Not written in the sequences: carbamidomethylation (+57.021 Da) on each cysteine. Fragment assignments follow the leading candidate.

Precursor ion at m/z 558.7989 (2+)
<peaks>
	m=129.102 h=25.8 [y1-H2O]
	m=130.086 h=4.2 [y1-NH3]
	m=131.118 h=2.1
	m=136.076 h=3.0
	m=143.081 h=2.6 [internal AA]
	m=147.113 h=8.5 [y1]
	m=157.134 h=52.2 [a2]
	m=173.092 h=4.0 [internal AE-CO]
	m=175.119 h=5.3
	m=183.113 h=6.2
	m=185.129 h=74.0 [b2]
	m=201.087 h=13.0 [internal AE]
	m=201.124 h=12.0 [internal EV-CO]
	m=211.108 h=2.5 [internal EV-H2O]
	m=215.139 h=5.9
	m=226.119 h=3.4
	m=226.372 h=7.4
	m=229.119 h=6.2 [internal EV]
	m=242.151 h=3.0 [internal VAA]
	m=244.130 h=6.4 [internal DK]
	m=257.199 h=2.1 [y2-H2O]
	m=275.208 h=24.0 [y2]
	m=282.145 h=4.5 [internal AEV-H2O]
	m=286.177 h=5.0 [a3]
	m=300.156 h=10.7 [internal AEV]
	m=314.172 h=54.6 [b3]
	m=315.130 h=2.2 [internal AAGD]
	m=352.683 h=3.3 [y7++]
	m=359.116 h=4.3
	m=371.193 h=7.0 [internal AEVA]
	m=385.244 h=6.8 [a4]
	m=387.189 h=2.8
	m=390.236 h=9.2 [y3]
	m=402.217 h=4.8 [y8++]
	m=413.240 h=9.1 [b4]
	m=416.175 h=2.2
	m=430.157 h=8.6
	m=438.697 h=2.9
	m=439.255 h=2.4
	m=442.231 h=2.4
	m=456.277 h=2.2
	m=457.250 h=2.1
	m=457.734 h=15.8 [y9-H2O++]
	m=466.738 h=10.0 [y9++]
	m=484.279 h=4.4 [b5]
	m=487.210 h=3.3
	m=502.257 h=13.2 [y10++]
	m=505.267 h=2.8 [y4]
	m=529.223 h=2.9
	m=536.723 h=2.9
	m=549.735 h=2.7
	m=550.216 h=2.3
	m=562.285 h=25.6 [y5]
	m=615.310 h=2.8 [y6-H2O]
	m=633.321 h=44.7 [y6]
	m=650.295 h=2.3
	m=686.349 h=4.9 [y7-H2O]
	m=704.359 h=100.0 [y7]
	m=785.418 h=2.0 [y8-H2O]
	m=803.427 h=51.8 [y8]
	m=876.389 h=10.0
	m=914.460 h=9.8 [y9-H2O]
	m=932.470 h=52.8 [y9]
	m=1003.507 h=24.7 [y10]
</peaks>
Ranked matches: {"LAEVAAGDDKK": 0.99}
Mods: none
Formula: C47H81N13O18
Calculated mass: 1115.5823 Da
Error: +0.9 ppm
Backbone bonds with an ion: 10 of 10
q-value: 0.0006
Organism: Homo sapiens
Specificity: one end was not made by the enzyme

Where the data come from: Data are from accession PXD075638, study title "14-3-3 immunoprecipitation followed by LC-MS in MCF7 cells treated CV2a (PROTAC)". The sample analysed here came from Homo sapiens. Recorded for this sample: strain: MCF7; material: cells; extract: pan-14-3-3 immunoprecipitation. Cleavage enzyme: trypsin. Tandem mass spectra were obtained on Orbitrap Exploris 480 by means of HCD fragmentation.